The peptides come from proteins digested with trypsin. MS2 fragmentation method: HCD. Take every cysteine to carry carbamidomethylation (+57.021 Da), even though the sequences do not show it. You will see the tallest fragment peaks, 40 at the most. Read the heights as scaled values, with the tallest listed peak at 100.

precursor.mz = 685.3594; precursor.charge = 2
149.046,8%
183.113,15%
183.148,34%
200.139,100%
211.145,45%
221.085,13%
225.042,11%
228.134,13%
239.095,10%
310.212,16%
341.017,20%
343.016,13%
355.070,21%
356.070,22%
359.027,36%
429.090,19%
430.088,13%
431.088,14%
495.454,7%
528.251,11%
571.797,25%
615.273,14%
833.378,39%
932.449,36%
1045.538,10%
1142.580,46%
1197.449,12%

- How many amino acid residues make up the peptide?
  A total of 12 residues.

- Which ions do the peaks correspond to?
  y5+ 615.273 | y7+ +FA 833.378 | y8+ +V 932.449 | y9+ +L 1045.538 | y10+ +P 1142.580 | y10++ 571.797 | b2+ +NI 228.134 | a2+ 200.139 | int IP-CO 183.148 | int IP 211.145 | int PLV 310.212

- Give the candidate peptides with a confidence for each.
  NIPLVFASHEDK, firm

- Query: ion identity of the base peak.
  At m/z 200.139: a2+, corresponding to the first 2 residues (NI), charge 1+, minus CO.

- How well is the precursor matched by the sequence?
  The calculated m/z is 685.3592, so the error is +0.4 ppm.

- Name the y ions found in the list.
  y5, y7, y8, y9 and y10.